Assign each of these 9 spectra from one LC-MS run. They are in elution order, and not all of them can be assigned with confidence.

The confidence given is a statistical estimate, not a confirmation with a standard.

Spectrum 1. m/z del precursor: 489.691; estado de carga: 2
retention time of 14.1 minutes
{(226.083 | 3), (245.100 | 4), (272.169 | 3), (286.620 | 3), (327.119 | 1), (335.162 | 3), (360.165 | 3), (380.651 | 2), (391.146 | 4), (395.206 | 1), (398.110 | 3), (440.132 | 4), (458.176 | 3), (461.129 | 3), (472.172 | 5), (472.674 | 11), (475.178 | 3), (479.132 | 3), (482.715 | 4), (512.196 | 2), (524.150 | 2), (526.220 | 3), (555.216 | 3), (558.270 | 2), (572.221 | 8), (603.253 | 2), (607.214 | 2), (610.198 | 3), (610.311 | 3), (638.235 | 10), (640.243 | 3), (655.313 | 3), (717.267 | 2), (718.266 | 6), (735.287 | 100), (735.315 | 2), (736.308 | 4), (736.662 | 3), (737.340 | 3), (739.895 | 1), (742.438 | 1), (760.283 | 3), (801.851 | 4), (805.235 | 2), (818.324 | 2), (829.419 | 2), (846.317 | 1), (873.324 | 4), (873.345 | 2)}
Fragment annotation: 226.083 b2-H2O, 395.206 y3, 398.110 internal-PY(ph)G, 638.235 y4, 718.266 y5-NH3, 735.287 y5, 846.317 y6-NH3
Match: DQPY(ph)GRY
P(correct): 50%
Runners-up: DQPYGRY(ph) (confidence 40%)
The doubt is over which residue is modified.

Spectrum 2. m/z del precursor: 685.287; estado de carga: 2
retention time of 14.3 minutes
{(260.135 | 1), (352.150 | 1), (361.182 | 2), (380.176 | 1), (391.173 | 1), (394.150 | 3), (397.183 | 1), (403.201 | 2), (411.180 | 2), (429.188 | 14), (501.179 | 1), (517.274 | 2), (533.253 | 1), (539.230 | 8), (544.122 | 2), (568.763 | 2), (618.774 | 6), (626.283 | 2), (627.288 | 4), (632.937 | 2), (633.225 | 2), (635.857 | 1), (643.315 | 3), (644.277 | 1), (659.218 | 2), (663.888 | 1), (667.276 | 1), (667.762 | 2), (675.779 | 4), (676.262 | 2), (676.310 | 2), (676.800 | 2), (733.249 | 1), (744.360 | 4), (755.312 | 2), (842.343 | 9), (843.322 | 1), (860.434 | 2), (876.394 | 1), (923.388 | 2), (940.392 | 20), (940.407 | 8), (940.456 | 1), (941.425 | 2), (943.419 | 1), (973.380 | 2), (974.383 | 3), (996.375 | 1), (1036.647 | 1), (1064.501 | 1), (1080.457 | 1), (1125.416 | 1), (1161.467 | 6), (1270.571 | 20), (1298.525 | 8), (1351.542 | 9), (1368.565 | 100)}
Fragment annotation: 361.182 y3, 397.183 b4, 517.274 y5, 643.315 y7-H3PO4, 744.360 y8-H3PO4, 755.312 b8-H3PO4, 842.343 y8, 973.380 y9, 974.383 y9 isotope, 1161.467 y11, 1298.525 y12
Match: AHSTMTGS(ph)GVDAR
P(correct): 70%
Runners-up: AHSTMT(ph)GSGVDAR (confidence 20%)
The doubt is over which residue is modified.

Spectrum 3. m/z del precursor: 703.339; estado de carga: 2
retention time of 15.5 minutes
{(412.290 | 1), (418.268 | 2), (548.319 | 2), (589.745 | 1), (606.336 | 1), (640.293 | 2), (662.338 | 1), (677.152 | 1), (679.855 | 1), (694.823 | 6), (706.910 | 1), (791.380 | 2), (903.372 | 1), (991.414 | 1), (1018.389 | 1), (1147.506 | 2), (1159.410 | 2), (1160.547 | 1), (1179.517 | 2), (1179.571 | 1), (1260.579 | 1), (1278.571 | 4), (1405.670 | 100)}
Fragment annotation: 418.268 y4, 662.338 y6, 694.823 parent-NH3^2+, 791.380 y7, 1405.670 parent
Match: KVEEEEDESALK
P(correct): 90%

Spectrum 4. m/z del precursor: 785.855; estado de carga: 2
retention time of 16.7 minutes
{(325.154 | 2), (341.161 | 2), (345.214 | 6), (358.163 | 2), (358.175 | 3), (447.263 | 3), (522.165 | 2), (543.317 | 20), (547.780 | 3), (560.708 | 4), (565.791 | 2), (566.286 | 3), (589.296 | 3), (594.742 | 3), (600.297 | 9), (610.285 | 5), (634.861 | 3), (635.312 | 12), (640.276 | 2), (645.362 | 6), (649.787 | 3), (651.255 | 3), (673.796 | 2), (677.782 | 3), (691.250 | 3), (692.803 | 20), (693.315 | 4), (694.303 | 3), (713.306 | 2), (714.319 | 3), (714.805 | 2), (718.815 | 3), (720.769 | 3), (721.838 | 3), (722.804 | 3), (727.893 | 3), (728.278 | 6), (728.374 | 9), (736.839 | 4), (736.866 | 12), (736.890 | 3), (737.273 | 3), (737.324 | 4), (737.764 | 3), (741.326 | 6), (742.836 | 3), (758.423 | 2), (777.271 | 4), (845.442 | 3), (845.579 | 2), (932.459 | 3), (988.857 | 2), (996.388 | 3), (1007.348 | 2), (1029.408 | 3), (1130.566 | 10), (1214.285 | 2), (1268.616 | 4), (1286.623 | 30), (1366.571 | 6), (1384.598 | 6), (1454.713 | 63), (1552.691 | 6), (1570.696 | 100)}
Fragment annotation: 345.214 y3, 543.317 y5, 565.791 y11^2+, 600.297 y12-H3PO4^2+, 640.276 y12-H2O^2+, 692.803 y13^2+, 736.866 parent-H3PO4^2+, 845.442 y8, 932.459 y9, 1130.566 y11, 1286.623 y13-H3PO4, 1366.571 y13-H2O, 1384.598 y13, 1570.696 parent
Match: SVSS(ph)PTSSNTPTPTK
P(correct): 98%

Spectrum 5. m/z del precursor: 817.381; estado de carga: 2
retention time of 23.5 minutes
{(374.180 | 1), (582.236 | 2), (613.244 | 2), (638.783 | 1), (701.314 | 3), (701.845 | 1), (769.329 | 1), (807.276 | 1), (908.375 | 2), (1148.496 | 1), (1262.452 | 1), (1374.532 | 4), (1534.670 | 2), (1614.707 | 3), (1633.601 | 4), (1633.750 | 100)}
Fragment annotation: 1148.496 y9, 1534.670 y12, 1633.750 parent
Match: VKEESSY(ph)ILESNR
P(correct): 40%
Runners-up: VKEESSYILES(ph)NR (confidence 10%); VKEESS(ph)YILESNR (confidence 5%)
The doubt is over which residue is modified.

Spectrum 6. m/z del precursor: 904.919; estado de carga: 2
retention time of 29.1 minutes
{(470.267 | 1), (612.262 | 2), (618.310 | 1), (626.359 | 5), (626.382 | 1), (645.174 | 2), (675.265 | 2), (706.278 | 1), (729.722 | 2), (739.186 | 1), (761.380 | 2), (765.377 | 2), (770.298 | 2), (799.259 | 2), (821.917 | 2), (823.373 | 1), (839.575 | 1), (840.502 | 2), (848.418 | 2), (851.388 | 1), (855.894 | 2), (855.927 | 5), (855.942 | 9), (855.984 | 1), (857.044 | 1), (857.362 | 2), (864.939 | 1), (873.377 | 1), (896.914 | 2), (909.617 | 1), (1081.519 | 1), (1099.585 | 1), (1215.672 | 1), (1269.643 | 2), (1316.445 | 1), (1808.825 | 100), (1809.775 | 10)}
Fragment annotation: 470.267 y4, 612.262 b6-H3PO4, 626.359 y5, 840.502 y7, 855.927 parent-H3PO4^2+, 1099.585 y9, 1808.825 parent
Match: S(ph)LGEQDQMTLRPPEK
P(correct): 90%

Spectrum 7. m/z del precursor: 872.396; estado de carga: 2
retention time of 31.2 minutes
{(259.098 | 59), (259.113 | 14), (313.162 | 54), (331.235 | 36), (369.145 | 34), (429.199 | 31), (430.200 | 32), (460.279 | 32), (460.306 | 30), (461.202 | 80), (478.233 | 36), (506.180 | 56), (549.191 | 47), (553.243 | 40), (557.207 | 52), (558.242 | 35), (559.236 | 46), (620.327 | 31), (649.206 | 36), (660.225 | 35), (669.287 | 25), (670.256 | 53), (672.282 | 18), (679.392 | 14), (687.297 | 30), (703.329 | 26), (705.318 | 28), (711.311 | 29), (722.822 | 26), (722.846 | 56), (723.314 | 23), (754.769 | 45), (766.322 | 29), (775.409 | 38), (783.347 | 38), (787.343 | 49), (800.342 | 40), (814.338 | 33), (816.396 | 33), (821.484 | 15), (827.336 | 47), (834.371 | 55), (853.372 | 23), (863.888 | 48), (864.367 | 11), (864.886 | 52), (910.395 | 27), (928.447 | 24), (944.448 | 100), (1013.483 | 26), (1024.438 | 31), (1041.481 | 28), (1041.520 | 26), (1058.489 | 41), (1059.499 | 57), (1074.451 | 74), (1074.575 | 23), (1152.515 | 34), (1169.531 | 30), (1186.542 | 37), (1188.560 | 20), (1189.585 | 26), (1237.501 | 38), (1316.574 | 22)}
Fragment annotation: 331.235 y3, 429.199 b4, 460.279 y4, 558.242 b5, 722.822 y12^2+, 787.343 y13^2+, 800.342 b7, 816.396 y6, 863.888 parent-NH3^2+, 910.395 b9-H2O, 944.448 y8, 1041.481 b10, 1058.489 y9, 1169.531 y10-NH3, 1186.542 y10
Match: AVEEEQNGALY(ph)EAIK
P(correct): 99%

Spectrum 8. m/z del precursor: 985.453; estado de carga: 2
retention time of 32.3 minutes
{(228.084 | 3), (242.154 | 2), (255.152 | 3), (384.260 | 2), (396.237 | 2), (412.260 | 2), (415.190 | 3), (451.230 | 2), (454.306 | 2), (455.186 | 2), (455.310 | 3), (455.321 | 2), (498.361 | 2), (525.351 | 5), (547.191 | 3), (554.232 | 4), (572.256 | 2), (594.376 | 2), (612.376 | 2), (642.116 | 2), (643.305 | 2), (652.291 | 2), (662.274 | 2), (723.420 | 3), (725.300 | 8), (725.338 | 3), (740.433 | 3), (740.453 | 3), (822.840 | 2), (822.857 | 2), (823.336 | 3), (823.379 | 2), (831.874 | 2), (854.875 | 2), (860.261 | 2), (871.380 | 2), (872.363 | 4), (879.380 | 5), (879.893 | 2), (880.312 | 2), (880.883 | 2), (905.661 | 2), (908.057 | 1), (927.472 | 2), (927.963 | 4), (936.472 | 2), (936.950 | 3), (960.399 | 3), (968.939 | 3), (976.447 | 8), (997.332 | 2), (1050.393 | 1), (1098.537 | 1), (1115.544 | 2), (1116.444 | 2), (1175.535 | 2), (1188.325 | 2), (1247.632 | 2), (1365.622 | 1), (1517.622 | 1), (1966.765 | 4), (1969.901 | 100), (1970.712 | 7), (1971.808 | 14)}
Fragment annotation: 454.306 b4, 554.232 y4, 612.376 b6, 725.300 y6, 740.433 b7, 822.840 y14^2+, 823.336 y14^2+ isotope, 872.363 y7, 879.380 y15^2+, 936.472 parent-H3PO4^2+, 976.447 parent-H2O^2+, 1098.537 b10, 1969.901 parent
Match: VLLQASQDENFGNTT(ph)PR
P(correct): 75%
Runners-up: VLLQASQDENFGNT(ph)TPR (confidence 20%)
The doubt is over which residue is modified.

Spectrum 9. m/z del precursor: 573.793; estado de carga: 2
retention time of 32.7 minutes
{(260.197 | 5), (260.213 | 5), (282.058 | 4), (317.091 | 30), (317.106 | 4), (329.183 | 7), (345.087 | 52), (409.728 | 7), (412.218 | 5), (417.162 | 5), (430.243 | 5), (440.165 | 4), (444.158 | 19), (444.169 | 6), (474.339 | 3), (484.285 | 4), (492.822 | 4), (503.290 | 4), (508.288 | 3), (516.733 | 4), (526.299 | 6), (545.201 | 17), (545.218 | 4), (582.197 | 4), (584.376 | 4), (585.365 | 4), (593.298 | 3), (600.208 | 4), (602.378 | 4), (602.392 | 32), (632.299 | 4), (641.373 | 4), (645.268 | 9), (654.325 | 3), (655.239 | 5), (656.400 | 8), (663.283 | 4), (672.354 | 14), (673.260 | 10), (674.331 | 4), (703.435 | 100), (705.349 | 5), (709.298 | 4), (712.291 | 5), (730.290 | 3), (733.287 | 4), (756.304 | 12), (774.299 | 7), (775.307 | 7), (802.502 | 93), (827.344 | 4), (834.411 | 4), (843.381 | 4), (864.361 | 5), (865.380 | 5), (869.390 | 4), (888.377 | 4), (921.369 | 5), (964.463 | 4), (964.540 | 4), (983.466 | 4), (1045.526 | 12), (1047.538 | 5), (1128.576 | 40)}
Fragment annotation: 260.197 y2, 317.091 a2, 329.183 internal-VTQ, 345.087 b2, 444.158 b3, 545.201 b4, 584.376 y5-H2O, 585.365 y5-NH3, 602.392 y5, 645.268 a5, 655.239 b5-H2O, 673.260 b5, 703.435 y6, 756.304 b6-H2O, 774.299 b6, 775.307 b6 isotope, 802.502 y7, 869.390 b7-H2O, 983.466 b8-NH3, 1045.526 y8
Match: TY(ph)VTQTLLK
P(correct): 99%

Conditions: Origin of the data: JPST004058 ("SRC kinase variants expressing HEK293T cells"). Organism: Homo sapiens. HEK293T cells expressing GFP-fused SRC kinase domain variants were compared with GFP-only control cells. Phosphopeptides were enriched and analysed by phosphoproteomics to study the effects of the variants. Conditions of this sample: strain: HEK293T; material: cell lysate; extract: TiO2 phosphopeptide enrichment. Peptides were produced with trypsin as the protease.